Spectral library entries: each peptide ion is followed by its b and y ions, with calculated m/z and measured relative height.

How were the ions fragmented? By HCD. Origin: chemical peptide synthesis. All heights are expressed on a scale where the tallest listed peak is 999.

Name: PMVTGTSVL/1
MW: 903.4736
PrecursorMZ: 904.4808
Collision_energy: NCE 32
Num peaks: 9
229.101 999 b2
231.170 30 y2
328.169 729 b3
429.217 320 b4
486.238 150 b5
577.319 90 y6
587.286 160 b6
674.318 180 b7
773.386 100 b8

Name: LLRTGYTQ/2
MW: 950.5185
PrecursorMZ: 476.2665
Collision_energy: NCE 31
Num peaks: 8
147.076 999 y1
248.124 490 y2
383.277 160 b3
541.346 130 b5
704.409 799 b6
725.358 310 y6
805.457 490 b7
838.442 200 y7

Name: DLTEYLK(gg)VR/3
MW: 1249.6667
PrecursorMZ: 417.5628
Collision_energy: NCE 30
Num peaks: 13
175.119 270 y1
229.118 220 b2
258.666 30 y3^2
274.187 539 y2
315.208 70 y4^2
330.166 40 b3
396.740 100 y5^2
459.209 20 b4
511.785 10 y7^2
516.325 839 y3
629.409 589 y4
792.473 999 y5
921.515 80 y6

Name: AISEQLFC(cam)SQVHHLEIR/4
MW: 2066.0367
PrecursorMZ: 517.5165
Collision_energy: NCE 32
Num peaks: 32
175.119 150 y1
185.128 320 b2
272.160 30 b3
288.203 370 y2
334.198 60 y5^2
401.203 40 b4
402.727 140 y6^2
417.246 110 y3
426.884 40 y10^3
452.262 70 y7^2
475.907 80 y11^3
516.291 60 y8^2
529.262 130 b5
530.330 170 y4
550.940 190 b14^3
556.288 20 y13^3
559.807 500 y9^2
593.954 20 b15^3
639.822 999 y10^2
642.346 80 b6
667.389 400 y5
713.356 989 y11^2
769.898 420 y12^2
804.448 380 y6
825.906 230 b14^2
833.928 130 y13^2
898.449 20 y14^2
903.516 110 y7
941.965 20 y15^2
1031.574 40 y8
1118.607 90 y9
1278.637 30 y10